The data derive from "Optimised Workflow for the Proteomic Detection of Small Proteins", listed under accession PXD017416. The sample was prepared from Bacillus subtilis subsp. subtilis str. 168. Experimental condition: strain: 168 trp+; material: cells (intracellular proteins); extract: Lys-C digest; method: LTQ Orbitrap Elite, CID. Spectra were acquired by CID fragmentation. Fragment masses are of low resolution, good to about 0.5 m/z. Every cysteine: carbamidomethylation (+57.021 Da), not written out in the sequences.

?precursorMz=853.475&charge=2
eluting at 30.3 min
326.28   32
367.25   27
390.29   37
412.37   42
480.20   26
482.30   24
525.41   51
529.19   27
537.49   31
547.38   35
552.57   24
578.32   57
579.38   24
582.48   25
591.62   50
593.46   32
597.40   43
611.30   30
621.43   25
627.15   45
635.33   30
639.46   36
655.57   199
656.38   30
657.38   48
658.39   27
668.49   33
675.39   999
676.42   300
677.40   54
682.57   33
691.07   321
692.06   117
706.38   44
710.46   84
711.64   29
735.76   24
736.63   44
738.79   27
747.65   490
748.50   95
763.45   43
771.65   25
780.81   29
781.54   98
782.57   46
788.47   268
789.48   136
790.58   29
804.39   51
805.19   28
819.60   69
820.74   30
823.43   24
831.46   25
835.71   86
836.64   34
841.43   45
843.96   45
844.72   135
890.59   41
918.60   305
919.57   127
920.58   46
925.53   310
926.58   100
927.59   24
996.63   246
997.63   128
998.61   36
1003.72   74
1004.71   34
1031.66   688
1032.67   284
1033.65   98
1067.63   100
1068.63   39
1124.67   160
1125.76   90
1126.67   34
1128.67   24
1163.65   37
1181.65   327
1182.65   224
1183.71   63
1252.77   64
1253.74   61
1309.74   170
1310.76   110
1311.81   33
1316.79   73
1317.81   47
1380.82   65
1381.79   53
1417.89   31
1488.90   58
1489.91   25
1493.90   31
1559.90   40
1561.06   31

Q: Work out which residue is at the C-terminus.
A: K, that is, lysine.

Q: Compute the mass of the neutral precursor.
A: The expression (m/z − 1.00728) × 2 evaluates to 1704.935 Da.

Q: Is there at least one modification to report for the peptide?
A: No modifications to list.

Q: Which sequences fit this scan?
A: VIIAGAGGAAHLPGMTAAK
Confidence in the match: 0.99

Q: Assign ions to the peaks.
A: b(3) = 326.28, y(4) = 390.29, b(6) = 525.41, y(6) = 578.32, y(6) 13C = 579.38, b(7) = 582.48, b(8)-H2O = 621.43, b(8) = 639.46, y(15) 2+ = 655.57, y(7)-H2O = 657.38, y(7) = 675.39, y(7) 13C = 676.42, y(16) 2+ = 691.07, b(9) = 710.46, b(9) 13C = 711.64, y(17) 2+ = 747.65, b(10)-H2O = 763.45, b(10) = 781.54, b(10) 13C = 782.57, y(8) = 788.47, y(8) 13C = 789.48, prec-H2O 2+ = 844.72, a(11) = 890.59, b(11) = 918.60, b(11) 13C = 919.57, y(9) = 925.53, y(9) 13C = 926.58, y(10) = 996.63, y(10) 13C = 997.63, b(12) = 1031.66, b(12) 13C = 1032.67, y(11) = 1067.63, y(11) 13C = 1068.63, y(12) = 1124.67, y(12) 13C = 1125.76, b(13) = 1128.67, y(13)-H2O = 1163.65, y(13) = 1181.65, y(13) 13C = 1182.65, y(14) = 1252.77, y(14) 13C = 1253.74, y(15) = 1309.74, y(15) 13C = 1310.76, b(15) = 1316.79, b(15) 13C = 1317.81, y(16) = 1380.82, y(16) 13C = 1381.79, b(16) = 1417.89, b(17) = 1488.90, b(17) 13C = 1489.91, y(17) = 1493.90, b(18) = 1559.90, b(18) 13C = 1561.06

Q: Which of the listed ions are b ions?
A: b3, b6, b7, b8, b9, b10, b11, b12, b13, b15, b16, b17 and b18.

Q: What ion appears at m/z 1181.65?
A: m/z 1181.65 is y(13): the last 13 residues (GGAAHLPGMTAAK), charge 1+.

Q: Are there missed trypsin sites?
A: None were missed.

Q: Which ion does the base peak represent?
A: m/z 675.39: y(7), the last 7 residues (PGMTAAK), charge 1+.